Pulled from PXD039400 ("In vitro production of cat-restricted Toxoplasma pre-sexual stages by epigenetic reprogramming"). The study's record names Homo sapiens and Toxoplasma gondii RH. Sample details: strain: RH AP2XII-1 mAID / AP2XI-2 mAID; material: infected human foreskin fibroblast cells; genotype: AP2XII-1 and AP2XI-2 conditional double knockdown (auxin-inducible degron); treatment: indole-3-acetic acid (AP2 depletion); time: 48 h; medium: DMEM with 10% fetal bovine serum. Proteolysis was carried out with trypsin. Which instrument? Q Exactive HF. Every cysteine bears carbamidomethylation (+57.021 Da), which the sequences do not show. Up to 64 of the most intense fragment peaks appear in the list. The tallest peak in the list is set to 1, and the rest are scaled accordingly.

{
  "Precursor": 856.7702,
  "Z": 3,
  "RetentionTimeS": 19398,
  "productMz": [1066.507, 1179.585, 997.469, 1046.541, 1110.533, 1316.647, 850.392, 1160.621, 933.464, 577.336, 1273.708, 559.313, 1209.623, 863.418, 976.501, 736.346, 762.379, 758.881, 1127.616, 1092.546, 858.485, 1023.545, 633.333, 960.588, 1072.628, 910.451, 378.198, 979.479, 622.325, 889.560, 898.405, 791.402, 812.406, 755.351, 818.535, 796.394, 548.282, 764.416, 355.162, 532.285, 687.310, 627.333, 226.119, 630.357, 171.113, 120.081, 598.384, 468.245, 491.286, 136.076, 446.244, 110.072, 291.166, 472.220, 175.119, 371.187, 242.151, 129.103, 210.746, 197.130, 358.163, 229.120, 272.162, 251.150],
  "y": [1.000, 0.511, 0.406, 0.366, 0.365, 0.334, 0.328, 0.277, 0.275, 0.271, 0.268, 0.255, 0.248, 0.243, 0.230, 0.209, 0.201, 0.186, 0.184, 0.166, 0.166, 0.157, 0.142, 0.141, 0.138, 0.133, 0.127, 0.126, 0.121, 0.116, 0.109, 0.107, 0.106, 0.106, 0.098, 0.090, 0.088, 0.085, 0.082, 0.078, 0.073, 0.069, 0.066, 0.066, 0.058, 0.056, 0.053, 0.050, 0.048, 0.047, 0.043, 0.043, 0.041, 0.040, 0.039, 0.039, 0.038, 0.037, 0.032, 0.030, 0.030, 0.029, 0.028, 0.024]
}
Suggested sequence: VATPQELEEALAHISLEDMISSGK (90%)
Modified residues: none
Calculated mass: 2567.2789 Da
Intensity explained: 31%
Cleavages seen: 11 of 23
From protein: RNA pseudouridine synthase domain containing protein (BN1205_108140, B9QMH6)
Observed mass: 2567.289 Da
Order not fixed by the main ion series: V1-A2, P4-E9, A10-A12, L16-D18, S22-K24
Identified fragments: y10 (1066.507), y11 (1179.585), b9 (997.469), y12 (1316.647), y4 (378.198), y9 (979.479), y6 (622.325), internal PQE (355.162), b2 (171.113), internal PQEL (468.245), y5 (491.286), Imm-H (110.072), y3 (291.166), y1-H2O (129.103), internal LED (358.163), b3 (272.162)